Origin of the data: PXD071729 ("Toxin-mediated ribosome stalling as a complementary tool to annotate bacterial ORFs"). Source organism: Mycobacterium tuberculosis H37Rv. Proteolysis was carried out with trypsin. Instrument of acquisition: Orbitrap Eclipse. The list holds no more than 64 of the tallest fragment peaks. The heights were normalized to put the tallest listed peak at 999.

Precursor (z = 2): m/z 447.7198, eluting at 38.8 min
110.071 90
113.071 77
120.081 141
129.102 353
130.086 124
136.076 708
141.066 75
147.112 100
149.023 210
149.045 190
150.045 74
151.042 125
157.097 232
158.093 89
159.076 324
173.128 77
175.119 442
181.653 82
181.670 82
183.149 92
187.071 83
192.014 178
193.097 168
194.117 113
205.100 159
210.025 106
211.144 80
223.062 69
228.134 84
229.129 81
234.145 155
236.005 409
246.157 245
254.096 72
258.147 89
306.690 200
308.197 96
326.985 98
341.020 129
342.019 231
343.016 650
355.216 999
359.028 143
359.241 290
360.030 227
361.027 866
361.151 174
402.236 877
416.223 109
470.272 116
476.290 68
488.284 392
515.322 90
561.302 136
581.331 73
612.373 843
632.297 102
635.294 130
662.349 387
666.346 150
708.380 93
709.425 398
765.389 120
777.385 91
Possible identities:
1. EGGYELAR	high, 99%
PTMs: none; Chemical formula: C38H59N11O14; Error: +0.8 ppm; Share of listed intensity explained: 21%; Cleavages seen: 6 of 7; Source protein: Putative HTH-type transcriptional regulator Rv1287 (Rv1287, P9WME3); Species: Mycobacterium tuberculosis; Order not shown by the fragments: G3-Y4
Peak identities:
y1 175.119
y2 246.157
y3 359.241
y4 488.284
y7 765.389
b2 187.071
y1-NH3 158.093
y2-NH3 229.129
y4-H2O 470.272
a2 159.076
imm(Y) 136.076